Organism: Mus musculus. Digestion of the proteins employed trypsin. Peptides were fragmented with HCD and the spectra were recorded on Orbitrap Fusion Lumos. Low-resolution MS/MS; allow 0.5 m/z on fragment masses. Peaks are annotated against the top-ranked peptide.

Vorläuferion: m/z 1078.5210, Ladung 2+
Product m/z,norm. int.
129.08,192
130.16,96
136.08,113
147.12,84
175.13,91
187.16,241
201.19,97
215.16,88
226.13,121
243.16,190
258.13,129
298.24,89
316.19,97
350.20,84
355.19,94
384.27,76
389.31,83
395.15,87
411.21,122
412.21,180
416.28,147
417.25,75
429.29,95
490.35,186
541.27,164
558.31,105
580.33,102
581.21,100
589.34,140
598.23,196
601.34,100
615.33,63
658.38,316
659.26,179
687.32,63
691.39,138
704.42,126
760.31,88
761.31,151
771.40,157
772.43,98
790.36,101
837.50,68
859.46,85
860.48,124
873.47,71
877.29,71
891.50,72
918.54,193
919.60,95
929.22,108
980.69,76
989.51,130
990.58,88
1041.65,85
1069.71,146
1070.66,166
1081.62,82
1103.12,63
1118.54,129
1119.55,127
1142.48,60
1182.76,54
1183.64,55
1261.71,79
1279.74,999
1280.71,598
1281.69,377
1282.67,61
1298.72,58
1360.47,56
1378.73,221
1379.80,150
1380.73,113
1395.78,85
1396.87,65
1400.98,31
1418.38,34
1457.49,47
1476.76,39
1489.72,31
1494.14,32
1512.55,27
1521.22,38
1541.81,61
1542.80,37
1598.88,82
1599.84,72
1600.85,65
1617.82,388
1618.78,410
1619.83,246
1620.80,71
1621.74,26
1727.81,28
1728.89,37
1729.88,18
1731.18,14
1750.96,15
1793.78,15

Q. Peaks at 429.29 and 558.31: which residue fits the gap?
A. The gap is 129.02, which matches glutamate (E), residue mass 129.04.

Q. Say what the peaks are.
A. 129.08 (y1-H2O), 136.08 (immonium Y), 147.12 (y1), 215.16 (a2), 226.13 (b2-NH3), 243.16 (b2), 258.13 (y2-H2O), 389.31 (y3), 411.21 (b4-H2O), 412.21 (b4-NH3), 429.29 (b4), 490.35 (y4), 541.27 (b5-NH3), 558.31 (b5), 589.34 (y5), 598.23 (b6-NH3), 615.33 (b6), 687.32 (y6-NH3), 704.42 (y6), 760.31 (b7-H2O), 761.31 (b7-NH3), 771.40 (y13++), 859.46 (b8-H2O), 860.48 (b8-NH3), 877.29 (b8), 929.22 (y16++), 980.69 (y8), 1069.71 (precursor-H2O++), 1081.62 (y9), 1182.76 (y10), 1261.71 (y11-H2O), 1279.74 (y11), 1280.71 (y11 isotope), 1378.73 (y12), 1379.80 (y12 isotope), 1541.81 (y13), 1542.80 (y13 isotope), 1598.88 (y14), 1599.84 (y14 isotope), 1727.81 (y15), 1750.96 (b16-NH3)

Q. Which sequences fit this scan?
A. QNGEEGYVPTTYIDVTLEK (prob. 99%)